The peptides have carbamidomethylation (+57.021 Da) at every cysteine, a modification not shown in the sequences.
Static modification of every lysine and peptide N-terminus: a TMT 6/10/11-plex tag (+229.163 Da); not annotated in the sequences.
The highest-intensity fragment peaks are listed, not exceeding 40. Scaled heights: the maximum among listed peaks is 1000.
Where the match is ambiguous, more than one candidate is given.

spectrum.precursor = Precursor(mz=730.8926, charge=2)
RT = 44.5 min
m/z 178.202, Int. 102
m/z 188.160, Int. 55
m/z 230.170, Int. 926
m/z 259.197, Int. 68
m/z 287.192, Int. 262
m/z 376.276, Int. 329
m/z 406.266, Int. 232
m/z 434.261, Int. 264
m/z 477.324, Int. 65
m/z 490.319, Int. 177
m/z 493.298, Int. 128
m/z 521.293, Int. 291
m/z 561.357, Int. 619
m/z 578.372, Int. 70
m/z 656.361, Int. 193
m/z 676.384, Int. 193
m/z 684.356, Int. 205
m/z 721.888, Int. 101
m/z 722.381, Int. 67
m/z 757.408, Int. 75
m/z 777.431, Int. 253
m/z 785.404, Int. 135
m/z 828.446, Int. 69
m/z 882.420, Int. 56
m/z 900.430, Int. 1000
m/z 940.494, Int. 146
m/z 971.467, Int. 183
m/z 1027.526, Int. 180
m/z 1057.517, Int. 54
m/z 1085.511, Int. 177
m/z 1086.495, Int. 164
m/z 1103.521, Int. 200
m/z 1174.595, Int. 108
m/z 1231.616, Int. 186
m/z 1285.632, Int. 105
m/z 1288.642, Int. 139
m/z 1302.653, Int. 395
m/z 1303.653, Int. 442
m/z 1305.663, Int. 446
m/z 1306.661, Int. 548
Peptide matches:
* GFSYTDANK | 99%
Chemical formula: C60[13C]8H103N13[15N]2O20
Bond coverage: 8 of 8
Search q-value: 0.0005
Measured neutral mass: 1459.771 Da
Ions assigned:
b6+: 900.430
tag ion: 230.170
y3+: 561.357
y1+: 376.276
b3+: 521.293
b2+: 434.261
b1+: 287.192
y5+: 777.431
a2+: 406.266
b4+: 684.356
a4+: 656.361
y4+: 676.384
b7+: 971.467
y7+: 1027.526
y2+: 490.319
b8+: 1085.511
y6+: 940.494
b5+: 785.404
a3+: 493.298
y8+: 1174.595
precursor-H2O++: 721.888
a5+: 757.408
a1+: 259.197
precursor-NH3++: 722.381
b6-H2O+: 882.420
a8+: 1057.517

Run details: The sample originates from Mus musculus. Sample details: run type: fraction series; material: liver; genotype: Hlcs floxed; time: 24 h fasted; tmt mix: eGFP-injected control and iCre-injected Hlcs liver knockout; fraction: 5. The digest was prepared with trypsin. Mass spectrometer Orbitrap Fusion Lumos, fragmentation HCD.